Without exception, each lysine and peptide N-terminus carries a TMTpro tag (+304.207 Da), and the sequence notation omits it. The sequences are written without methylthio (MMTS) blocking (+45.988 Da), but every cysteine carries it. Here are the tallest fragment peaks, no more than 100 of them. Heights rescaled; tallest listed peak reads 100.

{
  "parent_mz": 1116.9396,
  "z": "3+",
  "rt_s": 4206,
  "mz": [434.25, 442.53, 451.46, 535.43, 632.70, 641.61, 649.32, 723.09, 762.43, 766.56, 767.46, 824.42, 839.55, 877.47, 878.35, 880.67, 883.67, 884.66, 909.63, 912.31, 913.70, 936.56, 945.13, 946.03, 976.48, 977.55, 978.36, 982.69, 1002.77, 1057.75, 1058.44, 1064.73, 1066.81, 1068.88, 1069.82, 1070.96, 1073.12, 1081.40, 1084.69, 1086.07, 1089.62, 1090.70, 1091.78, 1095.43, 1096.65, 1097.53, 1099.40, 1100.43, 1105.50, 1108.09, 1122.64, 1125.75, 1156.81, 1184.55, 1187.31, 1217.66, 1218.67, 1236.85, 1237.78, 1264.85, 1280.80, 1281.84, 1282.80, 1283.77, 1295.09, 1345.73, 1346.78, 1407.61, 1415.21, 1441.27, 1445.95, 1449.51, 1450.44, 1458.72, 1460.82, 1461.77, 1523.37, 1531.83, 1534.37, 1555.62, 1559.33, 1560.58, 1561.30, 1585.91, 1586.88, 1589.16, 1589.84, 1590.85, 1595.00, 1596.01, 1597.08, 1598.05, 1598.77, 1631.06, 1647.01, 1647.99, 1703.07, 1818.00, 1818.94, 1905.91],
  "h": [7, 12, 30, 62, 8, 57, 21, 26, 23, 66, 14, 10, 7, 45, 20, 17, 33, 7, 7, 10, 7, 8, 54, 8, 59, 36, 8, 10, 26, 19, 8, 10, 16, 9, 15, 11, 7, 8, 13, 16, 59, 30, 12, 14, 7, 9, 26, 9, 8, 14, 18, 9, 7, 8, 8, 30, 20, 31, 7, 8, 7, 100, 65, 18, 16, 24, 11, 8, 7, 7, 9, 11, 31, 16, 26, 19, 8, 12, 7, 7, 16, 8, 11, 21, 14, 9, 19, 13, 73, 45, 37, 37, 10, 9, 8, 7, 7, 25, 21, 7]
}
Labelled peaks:
* 451.46 = y1 +K
* 883.67 = y2 +K
* 442.53 = y2++
* 982.69 = y3 +V
* 1069.82 = y4 +S
* 535.43 = y4++
* 1281.84 = y6 +PD
* 641.61 = y6++
* 723.09 = y7++ +Y
* 1531.83 = y8 +S
* 766.56 = y8++
* 1647.01 = y9 +D
* 880.67 = y10++ +L
* 945.13 = y11++ +E
* 1002.77 = y12++ +D
* 1066.81 = y13++ +Q
* 1187.31 = y15++ +LQ
* 1236.85 = y16++ +V
* 1458.72 = y20++
* 434.25 = b1 +E
* 649.32 = b3 +SQ
* 762.43 = b4 +I
* 877.47 = b5 +D
* 976.48 = b6 +V
* 1089.62 = b7 +L
* 1217.66 = b8 +Q
* 1345.73 = b9 +Q
* 1460.82 = b10 +D
* 1589.84 = b11 +E
* 1703.07 = b12 +L
* 1818.00 = b13 +D
* 909.63 = b13++
* 1184.55 = b18++
* 1264.85 = y6-NH3
* 1057.75 = y13-H2O++
* 878.35 = b5 isotope
* 884.66 = y2 isotope
* 977.55 = b6 isotope
* 1070.96 = y4 isotope
* 1090.70 = b7 isotope
* 1218.67 = b8 isotope
* 1282.80 = y6 isotope
* 1346.78 = b9 isotope
* 1461.77 = b10 isotope
* 1590.85 = b11 isotope
* 1647.99 = y9 isotope
* 1818.94 = b13 isotope
Candidate peptides:
- ESQIDVLQQDELDSYPDSVKK (almost certain, 99%)
Modifications: only the fixed ones
Formula: C128[13C]21H241N29[15N]6O50
Monoisotopic mass: 3347.7918 Da
Precursor mass error: +1.5 ppm
Taxon: Homo sapiens
Precursor neutral mass: 3347.797 Da

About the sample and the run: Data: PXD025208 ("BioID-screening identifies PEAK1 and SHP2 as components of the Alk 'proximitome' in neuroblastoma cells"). The specimen is from Homo sapiens. The sample: strain: neuroblastoma cell line expressing inducible ALK-BirA*; material: cells; extract: streptavidin pull-down of biotinylated proteins. Digestion protease: trypsin. The measurements used Orbitrap Fusion Lumos as the mass spectrometer and CID for fragmentation. Low-resolution MS/MS; allow 0.5 m/z on fragment masses.